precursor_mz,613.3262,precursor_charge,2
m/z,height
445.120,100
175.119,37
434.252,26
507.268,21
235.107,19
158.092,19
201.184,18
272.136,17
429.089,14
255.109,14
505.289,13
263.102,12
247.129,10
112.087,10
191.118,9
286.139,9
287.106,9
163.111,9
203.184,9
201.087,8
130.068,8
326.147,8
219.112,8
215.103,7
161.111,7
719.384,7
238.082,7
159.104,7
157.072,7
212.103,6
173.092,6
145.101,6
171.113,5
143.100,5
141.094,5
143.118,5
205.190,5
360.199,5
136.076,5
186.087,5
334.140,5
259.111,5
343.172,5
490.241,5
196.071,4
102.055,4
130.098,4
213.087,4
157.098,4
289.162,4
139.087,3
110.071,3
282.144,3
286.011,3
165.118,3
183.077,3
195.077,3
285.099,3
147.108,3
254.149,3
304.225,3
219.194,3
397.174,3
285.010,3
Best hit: [+304.2054]-EAVDFANR - near certain
Molecular formula: C46[13C]7H84N15[15N]O17; Precursor mass error: -2.2 ppm; Intensity explained: 31%; Bond coverage: 6 of 7; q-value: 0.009; Protein match: Dystonin (Dst, A0A8I5ZQD4)
Annotation:
  102.06 E immonium
  112.09 R-NH3 immonium
  158.09 y1-NH3
  175.12 y1
  272.14 y2-NH3
  286.14 int(AVD)
  289.16 y2
  334.14 int(DFA)
  343.17 y3-NH3
  360.20 y3
  434.25 b1
  490.24 y4-NH3
  505.29 b2
  507.27 y4
  719.38 b4

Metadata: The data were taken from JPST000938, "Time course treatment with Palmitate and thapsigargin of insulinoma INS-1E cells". The analysed material came from Rattus rattus. Experimental condition: material: INS-1E insulinoma cells; strain: INS-1E. Peptides were generated by digestion with trypsin. Instrument = LTQ Orbitrap Velos; fragmentation = HCD.